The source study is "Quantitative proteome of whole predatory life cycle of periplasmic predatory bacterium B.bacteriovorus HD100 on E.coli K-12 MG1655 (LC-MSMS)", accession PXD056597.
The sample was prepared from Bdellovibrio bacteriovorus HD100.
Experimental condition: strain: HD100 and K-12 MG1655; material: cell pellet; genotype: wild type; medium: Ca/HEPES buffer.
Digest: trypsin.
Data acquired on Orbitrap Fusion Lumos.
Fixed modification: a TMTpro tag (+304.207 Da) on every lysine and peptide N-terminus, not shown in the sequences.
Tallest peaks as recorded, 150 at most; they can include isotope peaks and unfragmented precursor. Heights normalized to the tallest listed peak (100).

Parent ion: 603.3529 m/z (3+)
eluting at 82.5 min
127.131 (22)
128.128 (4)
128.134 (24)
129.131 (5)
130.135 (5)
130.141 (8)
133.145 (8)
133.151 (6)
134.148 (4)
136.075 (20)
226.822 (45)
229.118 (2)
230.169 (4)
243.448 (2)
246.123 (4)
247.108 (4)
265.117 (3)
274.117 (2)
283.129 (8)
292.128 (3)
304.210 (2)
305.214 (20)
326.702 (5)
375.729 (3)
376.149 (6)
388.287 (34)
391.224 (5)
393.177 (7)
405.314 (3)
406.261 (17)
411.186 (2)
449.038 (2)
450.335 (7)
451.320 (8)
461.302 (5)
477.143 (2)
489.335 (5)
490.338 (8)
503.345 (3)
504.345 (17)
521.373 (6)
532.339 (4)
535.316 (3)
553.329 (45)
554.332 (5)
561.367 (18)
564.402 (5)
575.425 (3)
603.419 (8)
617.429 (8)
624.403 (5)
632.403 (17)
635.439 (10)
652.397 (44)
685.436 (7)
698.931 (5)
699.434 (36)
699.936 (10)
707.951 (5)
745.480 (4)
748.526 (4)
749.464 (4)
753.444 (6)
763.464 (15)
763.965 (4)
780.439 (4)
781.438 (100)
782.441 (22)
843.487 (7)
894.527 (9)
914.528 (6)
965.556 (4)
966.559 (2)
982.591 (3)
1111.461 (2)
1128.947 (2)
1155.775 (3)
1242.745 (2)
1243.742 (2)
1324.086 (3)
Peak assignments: reporter (127.13), reporter (128.13), reporter (128.13), reporter (129.13), reporter (130.14), reporter (130.14), reporter (133.15), reporter (133.15), reporter (134.15), immonium Y (136.08), VE internal (229.12), y2-H2O (265.12), y2 (283.13), QY internal (292.13), whole tag (305.21), y3-H2O (393.18), b1 (406.26), y3 (411.19), AK internal (504.35), b2-H2O (535.32), b2 (553.33), b2 iso1 (554.33), KQ internal (561.37), IAK internal (617.43), a3 (624.40), AKQ internal (632.40), b3 (652.40), b7++ (699.43), b7++ iso1 (699.94), a4 (753.44), b8++ (763.46), b8++ iso1 (763.97), b4 (781.44), b4 iso1 (782.44), y4 (843.49), b5 (894.53), y5 (914.53), b6 (965.56), b6 iso1 (966.56)
What it could be:
1. TFVEIAKQYT 0.99
Theoretical neutral mass: 1807.0377 Da; Precursor error: -0.4 ppm; Matched intensity: 69%; Taxon: Bdellovibrio bacteriovorus; Measured neutral mass: 1807.037 Da